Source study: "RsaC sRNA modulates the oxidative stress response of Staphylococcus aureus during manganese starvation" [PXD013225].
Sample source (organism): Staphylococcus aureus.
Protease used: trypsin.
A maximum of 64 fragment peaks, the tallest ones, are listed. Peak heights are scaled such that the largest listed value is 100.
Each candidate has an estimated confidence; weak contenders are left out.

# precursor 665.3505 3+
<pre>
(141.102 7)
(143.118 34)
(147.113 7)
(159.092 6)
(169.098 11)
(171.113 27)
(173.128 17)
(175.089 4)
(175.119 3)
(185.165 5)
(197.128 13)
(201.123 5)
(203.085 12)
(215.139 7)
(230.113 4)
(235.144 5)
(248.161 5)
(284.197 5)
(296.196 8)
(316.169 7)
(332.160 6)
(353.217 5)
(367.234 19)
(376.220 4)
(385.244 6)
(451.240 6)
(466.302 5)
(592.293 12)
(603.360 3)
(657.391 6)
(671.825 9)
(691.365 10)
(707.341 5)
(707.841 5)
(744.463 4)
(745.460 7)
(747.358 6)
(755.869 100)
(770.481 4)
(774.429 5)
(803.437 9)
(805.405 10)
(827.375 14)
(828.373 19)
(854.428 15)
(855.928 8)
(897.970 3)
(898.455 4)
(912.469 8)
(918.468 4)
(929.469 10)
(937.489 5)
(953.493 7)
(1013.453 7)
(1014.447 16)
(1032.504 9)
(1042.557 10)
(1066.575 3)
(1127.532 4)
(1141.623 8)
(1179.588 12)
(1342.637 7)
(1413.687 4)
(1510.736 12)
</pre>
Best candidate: AVITVPAYFNDAERQATK (confidence 99%)
Calculated monoisotopic mass: 1993.0269 Da; Precursor mass error: +1.4 ppm; Intensity explained: 63%; Protein: Chaperone protein DnaK (dnaK, P45554); Position in protein: 112-129; Protein's organism: Staphylococcus aureus; Neutral mass: 1993.030 Da
Marked peaks: internal PA-CO = 141.102, a2 = 143.118, y1 = 147.113, internal PA = 169.098, b2 = 171.113, internal TV-CO = 173.128, internal VP = 197.128, internal TV = 201.123, internal IT = 215.139, y2 = 248.161, b3 = 284.197, internal PAY = 332.160, b4-H2O = 367.234, b4 = 385.244, b5-H2O = 466.302, y5 = 603.360, y11^2 = 671.825, y12^2 = 707.341, y12^2+i = 707.841, y13-NH3^2 = 747.358, y13^2 = 755.869, y7 = 803.437, y14^2 = 805.405, y15^2 = 855.928, y16^2 = 912.469, y8 = 918.468, y17-NH3^2 = 953.493, y9 = 1032.504, y10 = 1179.588, y11 = 1342.637, y12 = 1413.687, y13 = 1510.736